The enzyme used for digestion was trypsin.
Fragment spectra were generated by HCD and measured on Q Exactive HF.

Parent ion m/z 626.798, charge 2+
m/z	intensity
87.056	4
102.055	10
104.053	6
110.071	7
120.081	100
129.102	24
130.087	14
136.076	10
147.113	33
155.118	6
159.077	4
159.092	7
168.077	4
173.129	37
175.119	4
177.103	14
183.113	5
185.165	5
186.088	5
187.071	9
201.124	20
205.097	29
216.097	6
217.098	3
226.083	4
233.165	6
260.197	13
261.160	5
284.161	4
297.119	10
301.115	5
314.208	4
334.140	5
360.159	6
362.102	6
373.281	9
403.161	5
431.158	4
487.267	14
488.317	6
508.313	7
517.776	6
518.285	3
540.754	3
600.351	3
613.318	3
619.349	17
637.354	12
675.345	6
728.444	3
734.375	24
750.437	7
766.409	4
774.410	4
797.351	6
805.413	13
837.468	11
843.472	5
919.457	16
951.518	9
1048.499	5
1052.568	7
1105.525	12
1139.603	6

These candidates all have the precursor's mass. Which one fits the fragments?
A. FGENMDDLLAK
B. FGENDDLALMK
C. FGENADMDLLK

It is C, FGENADMDLLK. The b and y ions that match come to 7 for A, 7 for B and 11 for C.

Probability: 0.99
What each peak is:
m/z 120.081: imm F
m/z 147.113: y1
m/z 205.097: b2
m/z 734.375: y6
m/z 129.102: y1-H2O
m/z 619.349: y5
m/z 919.457: y8
m/z 130.087: y1-NH3
m/z 177.103: a2
m/z 260.197: y2
m/z 805.413: y7
m/z 1105.525: y10
m/z 102.055: imm E
m/z 187.071: internal-GE
m/z 373.281: y3
m/z 362.102: internal-DMD
m/z 104.053: imm M
m/z 360.159: internal-MDL
m/z 301.115: internal-GEN
m/z 186.088: internal-NA
m/z 1048.499: y9
m/z 334.140: b3
m/z 159.077: internal-GE-CO
m/z 431.158: b4-NH3
m/z 87.056: imm N